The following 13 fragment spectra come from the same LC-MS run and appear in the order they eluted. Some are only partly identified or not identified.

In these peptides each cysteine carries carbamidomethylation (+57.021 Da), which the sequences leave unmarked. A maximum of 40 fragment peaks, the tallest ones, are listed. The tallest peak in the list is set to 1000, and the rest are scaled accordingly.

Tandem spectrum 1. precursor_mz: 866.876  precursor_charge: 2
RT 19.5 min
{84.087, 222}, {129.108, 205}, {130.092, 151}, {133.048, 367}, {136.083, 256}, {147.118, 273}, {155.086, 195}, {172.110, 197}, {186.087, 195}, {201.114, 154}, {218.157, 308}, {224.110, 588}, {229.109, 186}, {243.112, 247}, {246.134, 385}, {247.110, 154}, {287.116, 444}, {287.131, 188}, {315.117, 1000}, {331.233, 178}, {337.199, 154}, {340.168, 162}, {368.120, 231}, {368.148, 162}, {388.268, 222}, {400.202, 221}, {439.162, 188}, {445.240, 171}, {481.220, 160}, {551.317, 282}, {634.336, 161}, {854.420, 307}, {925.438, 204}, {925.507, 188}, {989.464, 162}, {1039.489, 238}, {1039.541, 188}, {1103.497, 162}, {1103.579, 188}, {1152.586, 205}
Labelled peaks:
ion	m/z
y1 +K	147.118
y2 +A	218.157
y3 +I	331.233
y4 +G	388.268
y5 +Y	551.317
y9	989.464
y10 +N	1103.497
y11-CH4SO	1152.586
Leading candidate: DSPGCINAGYM(ox)YGIAK
ID confidence: good, 90%
Monoisotopic mass: 1731.7596 Da; Backbone bonds with an ion: 7 of 15; Taxon: Helicobacter pylori; Precursor neutral mass: 1731.737 Da

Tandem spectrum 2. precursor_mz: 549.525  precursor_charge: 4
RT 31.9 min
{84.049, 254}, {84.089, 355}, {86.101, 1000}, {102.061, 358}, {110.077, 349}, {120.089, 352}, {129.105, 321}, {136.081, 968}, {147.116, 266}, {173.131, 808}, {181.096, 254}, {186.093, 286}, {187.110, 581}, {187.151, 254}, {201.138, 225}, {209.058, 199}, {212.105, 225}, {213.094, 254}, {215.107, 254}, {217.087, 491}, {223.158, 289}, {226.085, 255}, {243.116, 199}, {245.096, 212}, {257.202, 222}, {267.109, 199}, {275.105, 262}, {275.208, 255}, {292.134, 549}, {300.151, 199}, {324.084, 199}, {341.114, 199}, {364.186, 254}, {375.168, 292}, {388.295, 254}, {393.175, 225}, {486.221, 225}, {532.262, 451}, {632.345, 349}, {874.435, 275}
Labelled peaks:
ion	m/z
y1 +K	147.116
y2 +K	275.208
y3 +I	388.295
y5 +DE	632.345
y7 +NQ	874.435
b3 +SLY	364.186
y1-H2O	129.105
a2	173.131
Leading candidate: SLYQTLDVSENANQDEIKK
ID confidence: good, 90%
Monoisotopic mass: 2194.0754 Da; Backbone bonds with an ion: 6 of 18; Taxon: Helicobacter pylori; Precursor neutral mass: 2194.071 Da

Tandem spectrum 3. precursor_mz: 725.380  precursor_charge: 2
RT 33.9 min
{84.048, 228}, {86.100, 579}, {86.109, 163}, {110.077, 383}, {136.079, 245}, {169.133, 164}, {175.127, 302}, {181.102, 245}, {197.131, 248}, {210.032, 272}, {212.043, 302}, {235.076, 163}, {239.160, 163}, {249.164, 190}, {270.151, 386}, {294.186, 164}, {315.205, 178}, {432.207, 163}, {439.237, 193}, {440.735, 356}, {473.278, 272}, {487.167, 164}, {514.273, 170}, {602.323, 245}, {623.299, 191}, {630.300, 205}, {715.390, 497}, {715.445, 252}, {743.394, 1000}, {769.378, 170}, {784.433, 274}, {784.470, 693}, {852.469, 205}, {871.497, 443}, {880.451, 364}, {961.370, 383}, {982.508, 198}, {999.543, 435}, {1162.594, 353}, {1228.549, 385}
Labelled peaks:
ion	m/z
y4	473.278
y7 +PTI	784.470
y8 +S	871.497
y9 +Q	999.543
b11	1162.594
y9-NH3	982.508
b3-H2O	270.151
Leading candidate: SSLYQSPTIGQLR
ID confidence: good, 90%
Monoisotopic mass: 1448.7623 Da; Backbone bonds with an ion: 5 of 12; Precursor neutral mass: 1448.745 Da

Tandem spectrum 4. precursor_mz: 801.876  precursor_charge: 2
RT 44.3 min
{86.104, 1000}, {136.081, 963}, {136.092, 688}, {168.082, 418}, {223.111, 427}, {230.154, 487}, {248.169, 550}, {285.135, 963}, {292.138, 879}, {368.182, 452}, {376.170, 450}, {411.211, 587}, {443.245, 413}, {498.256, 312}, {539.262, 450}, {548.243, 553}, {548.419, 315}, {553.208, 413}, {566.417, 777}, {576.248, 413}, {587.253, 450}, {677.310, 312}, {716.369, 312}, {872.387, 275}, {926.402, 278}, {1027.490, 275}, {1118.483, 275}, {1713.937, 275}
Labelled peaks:
ion	m/z
y2 +TK	248.169
y4 +YS	498.256
y9	1027.490
b3 +AGY	292.138
b5 +FH	576.248
b6 +T	677.310
y2-H2O	230.154
Leading candidate: AGYFHTPIMSYSTK
ID confidence: good, 90%
Monoisotopic mass: 1601.7548 Da; Backbone bonds with an ion: 5 of 13; Taxon: Helicobacter pylori; Precursor neutral mass: 1601.737 Da

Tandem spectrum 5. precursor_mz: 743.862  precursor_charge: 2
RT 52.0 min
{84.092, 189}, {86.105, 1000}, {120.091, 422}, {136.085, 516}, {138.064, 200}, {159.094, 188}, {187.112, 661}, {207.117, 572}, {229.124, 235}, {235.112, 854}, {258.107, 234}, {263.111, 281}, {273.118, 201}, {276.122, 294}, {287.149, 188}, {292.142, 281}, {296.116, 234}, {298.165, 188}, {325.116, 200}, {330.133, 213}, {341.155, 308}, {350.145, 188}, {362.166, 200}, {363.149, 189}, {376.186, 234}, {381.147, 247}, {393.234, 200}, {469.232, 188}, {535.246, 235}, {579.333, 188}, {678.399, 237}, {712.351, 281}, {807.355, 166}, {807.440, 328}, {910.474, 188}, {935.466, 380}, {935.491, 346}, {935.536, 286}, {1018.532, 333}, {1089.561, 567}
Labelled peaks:
ion	m/z
y3 +FAR	393.234
y5 +SV	579.333
y6 +V	678.399
y7 +E	807.440
y9 +GA	935.491
b2 +YA	235.112
y2-NH3	229.124
y10-CH4SO	1018.532
a2	207.117
int(GAE)	258.107
Leading candidate: YAVAM(ox)GAEVSVFAR
ID confidence: good, 90%
Monoisotopic mass: 1485.7286 Da; Backbone bonds with an ion: 6 of 13; Precursor neutral mass: 1485.709 Da

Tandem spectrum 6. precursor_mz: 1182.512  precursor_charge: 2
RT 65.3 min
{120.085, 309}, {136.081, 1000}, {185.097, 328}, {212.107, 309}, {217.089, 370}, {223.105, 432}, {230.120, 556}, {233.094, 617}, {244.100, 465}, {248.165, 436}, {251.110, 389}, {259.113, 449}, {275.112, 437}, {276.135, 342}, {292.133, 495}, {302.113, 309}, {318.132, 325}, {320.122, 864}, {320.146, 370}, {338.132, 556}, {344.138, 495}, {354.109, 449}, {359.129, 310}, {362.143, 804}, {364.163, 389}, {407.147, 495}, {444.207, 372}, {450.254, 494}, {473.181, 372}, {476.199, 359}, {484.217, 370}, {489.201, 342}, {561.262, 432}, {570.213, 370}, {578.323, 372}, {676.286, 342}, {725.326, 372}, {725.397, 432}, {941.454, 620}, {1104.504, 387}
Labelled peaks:
ion	m/z
y2 +TK	248.165
y4 +TT	450.254
y5 +Q	578.323
y6 +F	725.397
y8 +SE	941.454
y9 +Y	1104.504
b3 +SSY	338.132
b3-H2O	320.122
b4-H2O	407.147
b5-H2O	570.213
int(SLNE)	444.207
Leading candidate: SSYSYSLNETQYSEFQTTTK
ID confidence: tentative, 60%
Also possible: SSYSYSINETQYSEFQTTTK (speculative, 30%)
Mass alone cannot separate the I and L versions.
Precursor neutral mass: 2363.009 Da

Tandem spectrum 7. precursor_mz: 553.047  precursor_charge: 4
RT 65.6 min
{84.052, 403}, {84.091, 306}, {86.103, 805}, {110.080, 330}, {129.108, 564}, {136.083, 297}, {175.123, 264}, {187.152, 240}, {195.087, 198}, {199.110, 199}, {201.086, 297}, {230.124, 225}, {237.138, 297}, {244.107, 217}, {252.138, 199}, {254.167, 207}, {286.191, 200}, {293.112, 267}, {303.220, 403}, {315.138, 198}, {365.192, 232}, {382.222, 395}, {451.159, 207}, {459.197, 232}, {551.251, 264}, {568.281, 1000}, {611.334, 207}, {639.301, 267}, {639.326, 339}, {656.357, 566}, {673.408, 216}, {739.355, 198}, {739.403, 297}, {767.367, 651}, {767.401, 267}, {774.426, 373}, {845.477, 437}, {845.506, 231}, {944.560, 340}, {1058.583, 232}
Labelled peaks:
ion	m/z
y1 +R	175.123
y2 +K	303.220
y5 +QLE	673.408
y6 +T	774.426
y7 +A	845.477
y8 +V	944.560
y9 +N	1058.583
b2 +RP	254.167
b3 +Q	382.222
b5 +AD	568.281
b6 +A	639.326
b7 +Q	767.367
y2-NH3	286.191
y5-NH3	656.357
b2-NH3	237.138
b3-NH3	365.192
b5-NH3	551.251
a6	611.334
int(AE)	201.086
int(QAD)	315.138
Leading candidate: RPQADAQLAAENVATQLEKR
ID confidence: firm, 99%
Monoisotopic mass: 2208.1611 Da; Backbone bonds with an ion: 12 of 19; Taxon: Helicobacter pylori; Precursor neutral mass: 2208.159 Da

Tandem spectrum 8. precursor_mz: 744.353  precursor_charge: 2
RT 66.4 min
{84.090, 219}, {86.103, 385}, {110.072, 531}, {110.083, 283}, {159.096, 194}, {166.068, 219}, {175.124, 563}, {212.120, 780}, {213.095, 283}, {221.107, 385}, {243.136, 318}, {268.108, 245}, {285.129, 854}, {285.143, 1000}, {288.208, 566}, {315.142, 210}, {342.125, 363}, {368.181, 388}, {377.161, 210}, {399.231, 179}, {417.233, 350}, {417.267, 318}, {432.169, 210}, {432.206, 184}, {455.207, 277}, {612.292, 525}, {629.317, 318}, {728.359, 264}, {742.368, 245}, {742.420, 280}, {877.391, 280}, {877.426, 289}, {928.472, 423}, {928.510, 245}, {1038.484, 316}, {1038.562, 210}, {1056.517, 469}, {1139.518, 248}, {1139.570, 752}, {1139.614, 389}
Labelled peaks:
ion	m/z
y1 +R	175.124
y2 +L	288.208
y3 +E	417.233
y5 +PD	629.317
y6 +L	742.420
y7 +W	928.472
y8 +Q	1056.517
b2 +FH	285.129
b3 +M(ox)	432.169
y3-H2O	399.231
y5-NH3	612.292
y8-H2O	1038.562
y9-CH4SO	1139.570
int(PDE)	342.125
int(LPDE)	455.207
immonium H	110.072
Leading candidate: FHM(ox)QWLPDELR
ID confidence: firm, 99%
Monoisotopic mass: 1486.7027 Da; Backbone bonds with an ion: 8 of 10; Precursor neutral mass: 1486.691 Da

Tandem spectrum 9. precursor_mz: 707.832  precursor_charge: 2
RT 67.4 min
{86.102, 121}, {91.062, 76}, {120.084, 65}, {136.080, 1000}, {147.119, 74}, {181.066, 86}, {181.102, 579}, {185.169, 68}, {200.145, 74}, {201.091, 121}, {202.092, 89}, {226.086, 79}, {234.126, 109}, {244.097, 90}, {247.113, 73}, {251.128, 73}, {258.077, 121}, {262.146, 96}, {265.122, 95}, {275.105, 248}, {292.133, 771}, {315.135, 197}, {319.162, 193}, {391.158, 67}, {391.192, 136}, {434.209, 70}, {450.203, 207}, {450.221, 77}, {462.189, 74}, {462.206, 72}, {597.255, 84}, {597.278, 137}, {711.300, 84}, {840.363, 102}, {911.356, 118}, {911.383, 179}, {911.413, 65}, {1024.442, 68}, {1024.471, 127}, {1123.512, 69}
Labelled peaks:
ion	m/z
y2 +DK	262.146
y3 +G	319.162
y4 +M	450.203
y5 +F	597.278
y6 +N	711.300
y7 +E	840.363
y8 +A	911.383
y9 +I	1024.471
y10 +V	1123.512
b2 +YQ	292.133
b3 +V	391.192
b2-NH3	275.105
a1	136.080
int(AE)	201.091
int(EN-H2O)	226.086
int(EN)	244.097
int(AEN)	315.135
int(ENF)	391.158
int(AENF)	462.206
Leading candidate: YQVIAENFMGDK
ID confidence: firm, 99%
Monoisotopic mass: 1413.6599 Da; Backbone bonds with an ion: 9 of 11; Precursor neutral mass: 1413.649 Da

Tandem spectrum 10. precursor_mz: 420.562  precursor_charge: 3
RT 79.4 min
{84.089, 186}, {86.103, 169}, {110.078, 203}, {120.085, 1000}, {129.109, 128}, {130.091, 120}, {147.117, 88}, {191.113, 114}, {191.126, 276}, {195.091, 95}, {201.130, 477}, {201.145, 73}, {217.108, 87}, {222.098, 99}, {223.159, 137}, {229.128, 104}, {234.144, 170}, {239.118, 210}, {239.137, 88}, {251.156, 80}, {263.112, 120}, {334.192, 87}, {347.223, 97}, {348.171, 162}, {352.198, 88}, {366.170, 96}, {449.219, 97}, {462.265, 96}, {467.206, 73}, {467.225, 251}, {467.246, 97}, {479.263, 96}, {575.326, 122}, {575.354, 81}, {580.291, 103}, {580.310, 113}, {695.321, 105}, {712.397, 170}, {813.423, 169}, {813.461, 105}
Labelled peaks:
ion	m/z
y1 +K	147.117
y2 +S	234.144
y3 +L	347.223
y4 +D	462.265
y5 +I	575.354
y6 +H	712.397
y7 +T	813.461
y1-NH3	130.091
a2	191.113
immonium F	120.085
Leading candidate: AFDITHIDLSK
ID confidence: firm, 99%
Monoisotopic mass: 1258.6558 Da; Backbone bonds with an ion: 7 of 10; Precursor neutral mass: 1258.664 Da

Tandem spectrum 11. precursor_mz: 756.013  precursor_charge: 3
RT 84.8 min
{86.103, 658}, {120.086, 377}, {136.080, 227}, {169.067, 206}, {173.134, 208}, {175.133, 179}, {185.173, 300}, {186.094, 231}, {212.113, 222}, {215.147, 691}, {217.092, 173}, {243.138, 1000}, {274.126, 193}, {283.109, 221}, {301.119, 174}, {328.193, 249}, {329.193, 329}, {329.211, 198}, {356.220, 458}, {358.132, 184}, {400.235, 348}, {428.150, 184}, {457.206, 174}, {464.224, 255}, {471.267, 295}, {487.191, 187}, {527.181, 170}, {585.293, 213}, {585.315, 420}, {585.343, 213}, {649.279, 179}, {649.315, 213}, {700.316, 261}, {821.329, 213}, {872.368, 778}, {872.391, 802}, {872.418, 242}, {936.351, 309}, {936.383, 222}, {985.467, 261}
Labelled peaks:
ion	m/z
y4	464.224
y6 +NA	649.315
y8 +GD	821.329
y9 +D	936.383
b2 +LE	243.138
b3 +L	356.220
y3-CH4SO	329.193
y4-CH4SO	400.235
y5-CH4SO	471.267
y6-CH4SO	585.315
y9-CH4SO	872.391
y10-CH4SO	985.467
a2	215.147
int(DGQ)	301.119
int(LVD)	328.193
int(DGQG)	358.132
Leading candidate: LELVDGQGNFGSIDGDNAAAM(ox)R
ID confidence: good, 90%
Monoisotopic mass: 2265.0332 Da; Backbone bonds with an ion: 6 of 21; Taxon: Helicobacter pylori; Precursor neutral mass: 2265.017 Da

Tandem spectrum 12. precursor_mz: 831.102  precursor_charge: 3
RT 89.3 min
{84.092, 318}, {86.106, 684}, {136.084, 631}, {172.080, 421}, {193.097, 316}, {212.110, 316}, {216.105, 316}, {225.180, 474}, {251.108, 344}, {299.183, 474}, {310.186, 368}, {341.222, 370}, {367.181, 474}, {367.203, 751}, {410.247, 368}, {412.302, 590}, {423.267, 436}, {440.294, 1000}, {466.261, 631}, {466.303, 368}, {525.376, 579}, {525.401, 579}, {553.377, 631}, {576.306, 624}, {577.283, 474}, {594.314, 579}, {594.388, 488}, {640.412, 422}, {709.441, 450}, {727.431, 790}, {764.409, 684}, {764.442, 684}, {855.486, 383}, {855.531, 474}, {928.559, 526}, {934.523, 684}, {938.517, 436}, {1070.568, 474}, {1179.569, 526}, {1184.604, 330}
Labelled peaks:
ion	m/z
y2 +YK	310.186
y3 +G	367.203
y7	764.442
y9 +GI	934.523
y11 +MN	1179.569
b4	440.294
b5 +I	553.377
b6 +S	640.412
b7 +S	727.431
b8 +Q	855.486
b10 +TN	1070.568
b11 +N	1184.604
b4-NH3	423.267
b7-H2O	709.441
b9-H2O	938.517
a4	412.302
a5	525.376
Leading candidate: RIGLISSQTNNGAMNGIGVQIGYK
ID confidence: tentative, 45%
Also possible: RIGIISSQTNNGAMNGIGVQIGYK (tentative, 45%)
Mass alone cannot separate the I and L versions.
Precursor neutral mass: 2490.284 Da

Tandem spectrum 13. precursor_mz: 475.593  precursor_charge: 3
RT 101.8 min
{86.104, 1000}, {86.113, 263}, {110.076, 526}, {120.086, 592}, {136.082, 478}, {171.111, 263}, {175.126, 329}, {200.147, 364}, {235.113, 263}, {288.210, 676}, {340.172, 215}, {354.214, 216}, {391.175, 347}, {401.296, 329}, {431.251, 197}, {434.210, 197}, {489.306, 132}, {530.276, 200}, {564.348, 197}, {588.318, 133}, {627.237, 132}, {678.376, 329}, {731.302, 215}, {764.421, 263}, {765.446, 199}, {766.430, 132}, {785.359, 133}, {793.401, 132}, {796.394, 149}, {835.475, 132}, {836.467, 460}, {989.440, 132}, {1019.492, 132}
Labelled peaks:
ion	m/z
y2 +LR	288.210
y3 +I	401.296
y4 +Y	564.348
y6 +GG	678.376
y7 +D	793.401
a2	200.147
Leading candidate: NLYLQDGGYILR
ID confidence: good, 90%
Monoisotopic mass: 1423.7460 Da; Backbone bonds with an ion: 5 of 11; Precursor neutral mass: 1423.757 Da

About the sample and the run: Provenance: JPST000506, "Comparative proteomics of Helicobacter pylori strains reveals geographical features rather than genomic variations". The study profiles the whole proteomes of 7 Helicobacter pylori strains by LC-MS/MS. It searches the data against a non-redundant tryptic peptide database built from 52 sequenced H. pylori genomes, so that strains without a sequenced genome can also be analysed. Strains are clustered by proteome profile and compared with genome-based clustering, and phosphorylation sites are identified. Sample details: organism: Helicobacter pylori. Proteins were digested with trypsin.